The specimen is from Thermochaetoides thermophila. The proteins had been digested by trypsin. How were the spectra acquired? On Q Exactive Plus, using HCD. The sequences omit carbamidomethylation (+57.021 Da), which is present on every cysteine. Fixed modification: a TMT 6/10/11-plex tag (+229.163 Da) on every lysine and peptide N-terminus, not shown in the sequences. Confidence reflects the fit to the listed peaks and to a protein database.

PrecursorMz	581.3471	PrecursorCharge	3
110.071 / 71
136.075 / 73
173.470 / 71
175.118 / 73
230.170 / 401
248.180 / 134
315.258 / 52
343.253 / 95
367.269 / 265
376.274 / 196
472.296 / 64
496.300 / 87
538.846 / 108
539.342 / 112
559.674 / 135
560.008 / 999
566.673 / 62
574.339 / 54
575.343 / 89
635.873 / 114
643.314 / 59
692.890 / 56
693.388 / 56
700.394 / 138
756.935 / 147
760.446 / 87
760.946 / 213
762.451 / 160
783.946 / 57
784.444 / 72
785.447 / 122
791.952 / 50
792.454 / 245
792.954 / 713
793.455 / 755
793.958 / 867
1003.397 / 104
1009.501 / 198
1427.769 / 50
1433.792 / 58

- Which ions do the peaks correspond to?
  376.274 = y1 +K | 367.269 = y2^2+ +K | 635.873 = y7^2+ | 700.394 = y8^2+ +Q(deam) | 343.253 = b1 +L | 472.296 = b2 +Q(deam) | 1009.501 = b7 | 315.258 = a1 | 575.343 = precursor-H2O^3+ | 230.170 = intact tag

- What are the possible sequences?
  LQ(deam)STSFDKK
Certainty: 98%

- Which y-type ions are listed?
  y1, y2, y7 and y8.

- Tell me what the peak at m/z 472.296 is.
  m/z 472.296, ion b2, the first 2 residues (LQ), charge 1+.

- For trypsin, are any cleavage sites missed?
  Missed after K8; count 1.

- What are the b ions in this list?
  b1, b2 and b7.